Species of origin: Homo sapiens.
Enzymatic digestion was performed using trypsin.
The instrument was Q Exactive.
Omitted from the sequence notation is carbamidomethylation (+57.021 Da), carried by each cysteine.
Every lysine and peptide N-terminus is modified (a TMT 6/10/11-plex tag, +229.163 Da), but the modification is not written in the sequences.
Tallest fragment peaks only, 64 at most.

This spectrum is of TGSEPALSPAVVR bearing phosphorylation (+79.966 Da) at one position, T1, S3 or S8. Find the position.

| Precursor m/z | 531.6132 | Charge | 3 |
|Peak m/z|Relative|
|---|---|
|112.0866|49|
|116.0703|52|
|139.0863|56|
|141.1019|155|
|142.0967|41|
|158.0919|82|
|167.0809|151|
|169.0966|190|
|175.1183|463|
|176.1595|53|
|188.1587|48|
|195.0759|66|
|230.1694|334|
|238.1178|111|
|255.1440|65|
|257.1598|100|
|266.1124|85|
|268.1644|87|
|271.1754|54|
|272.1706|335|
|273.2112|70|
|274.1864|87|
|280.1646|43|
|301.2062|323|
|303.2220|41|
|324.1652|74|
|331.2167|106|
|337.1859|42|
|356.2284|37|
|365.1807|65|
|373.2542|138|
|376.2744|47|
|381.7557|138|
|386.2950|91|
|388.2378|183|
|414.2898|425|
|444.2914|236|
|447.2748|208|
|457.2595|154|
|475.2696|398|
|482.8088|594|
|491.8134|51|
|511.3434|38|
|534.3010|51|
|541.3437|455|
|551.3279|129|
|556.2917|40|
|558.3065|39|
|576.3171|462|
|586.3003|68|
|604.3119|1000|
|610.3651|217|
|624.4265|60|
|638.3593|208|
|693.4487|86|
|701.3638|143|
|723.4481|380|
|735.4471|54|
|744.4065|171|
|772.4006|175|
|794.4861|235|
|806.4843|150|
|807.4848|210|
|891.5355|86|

The location is S8: TGSEPALS[Phospho]PAVVR. When tested against b3 at 475.2696, b4 at 604.3119 and b6 at 772.4006, the placement at S8 holds and the placement at S3 does not. Looking at b2 at 388.2378, b3 at 475.2696 and b4 at 604.3119, the match is with S8, not with T1.

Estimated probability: 0.99
Ions assigned:
R-NH3 immonium 112.0866
int. PA-CO 141.1019
y1-NH3 158.0919
int. PA 169.0966
y1 175.1183
whole tag 230.1694
y2-NH3 257.1598
int. PAV 268.1644
y5²⁺ 271.1754
y2 274.1864
a1 303.2220
b1 331.2167
y3-NH3 356.2284
y3 373.2542
b2 388.2378
y4 444.2914
a3 447.2748
b3-H2O 457.2595
b3 475.2696
y5 541.3437
a4 576.3171
b4-H2O 586.3003
b4 604.3119
y6-H3PO4 610.3651
b5 701.3638
y7-H3PO4 723.4481
a6 744.4065
b6 772.4006
y8-H3PO4 794.4861
y9-H3PO4 891.5355